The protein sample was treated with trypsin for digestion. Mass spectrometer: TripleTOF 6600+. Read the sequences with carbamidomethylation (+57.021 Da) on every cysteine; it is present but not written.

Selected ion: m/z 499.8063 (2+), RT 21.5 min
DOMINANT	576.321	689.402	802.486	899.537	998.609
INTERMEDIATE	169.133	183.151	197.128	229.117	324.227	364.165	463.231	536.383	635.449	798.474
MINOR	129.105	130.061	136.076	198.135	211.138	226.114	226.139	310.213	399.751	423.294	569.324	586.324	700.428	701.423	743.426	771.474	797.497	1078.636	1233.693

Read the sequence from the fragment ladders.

The precursor is at m/z 499.8063, its charge is 2+, and its neutral mass is 997.598 Da.

Take water plus a proton (19.018) as the start and read the y series from the C-terminus:
y(n) 364.165: +345.147 = a gap of unknown composition
y(n) 463.231: +99.066 = V
y(n) 576.321: +113.090 = L/I
y(n) 689.402: +113.081 = L/I
y(n) 802.486: +113.084 = L/I
y(n) 899.537: +97.051 = P
Remaining mass between the last y ion and MH+: 99.07 = V

b ions, from the N-terminus, starting at a proton (1.007):
b2 197.128: +196.121 = a mass that would fit P + V
b3 310.213: +113.085 = L/I
b4 423.294: +113.081 = L/I
b5 536.383: +113.089 = L/I
b6 635.449: +99.066 = V
Mass difference, last b ion to MH+ minus H2O: 345.15 = a gap of unknown composition

Sequence with mass gaps: VPLLLV<345.147>. I and L are not distinguished.

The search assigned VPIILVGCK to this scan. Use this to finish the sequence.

345.147: GC(+57.02)K, 345.147 by calculation
The peptide's calculated mass is 997.599 Da.

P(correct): 99%
What each peak is:
a2 169.133
b2 197.128
b3 310.213
internal PII 324.227
y3 364.165
b4 423.294
y4 463.231
b5 536.383
y5 576.321
b6 635.449
y6 689.402
y7 802.486
y8 899.537
precursor 998.609